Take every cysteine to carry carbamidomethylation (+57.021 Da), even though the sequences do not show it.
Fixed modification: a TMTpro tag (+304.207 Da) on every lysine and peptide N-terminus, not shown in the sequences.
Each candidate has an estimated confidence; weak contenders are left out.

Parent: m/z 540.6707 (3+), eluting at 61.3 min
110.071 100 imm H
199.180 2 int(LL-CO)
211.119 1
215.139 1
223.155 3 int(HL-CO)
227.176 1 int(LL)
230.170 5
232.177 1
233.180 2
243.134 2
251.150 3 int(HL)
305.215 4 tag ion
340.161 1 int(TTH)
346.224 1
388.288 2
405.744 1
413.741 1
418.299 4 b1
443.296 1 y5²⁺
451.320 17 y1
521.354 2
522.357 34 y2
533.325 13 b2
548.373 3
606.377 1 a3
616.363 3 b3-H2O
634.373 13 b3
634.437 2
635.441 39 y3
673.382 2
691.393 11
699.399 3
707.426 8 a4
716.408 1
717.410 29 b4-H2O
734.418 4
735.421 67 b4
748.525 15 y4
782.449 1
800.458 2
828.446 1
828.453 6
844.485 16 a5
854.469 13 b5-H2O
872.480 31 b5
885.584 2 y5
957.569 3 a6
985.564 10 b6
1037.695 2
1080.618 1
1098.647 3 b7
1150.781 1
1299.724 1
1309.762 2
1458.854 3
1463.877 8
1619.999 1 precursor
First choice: LDTTHLLAK, probability 99%
Mods: only the fixed ones
Monoisotopic mass: 1618.9903 Da
Cleavages seen: 8 of 8
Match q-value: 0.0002

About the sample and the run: Sample source (organism): Rattus norvegicus. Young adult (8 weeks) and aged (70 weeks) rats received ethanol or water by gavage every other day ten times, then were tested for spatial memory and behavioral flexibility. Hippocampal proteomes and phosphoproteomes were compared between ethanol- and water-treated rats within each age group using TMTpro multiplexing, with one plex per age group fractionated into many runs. Conditions of this sample: material: hippocampus; time: young adult (8 weeks old at start); tmt mix: ethanol gavage and water gavage rats; fraction: 13. Protease used: trypsin. Analysis was carried out on Q Exactive HF.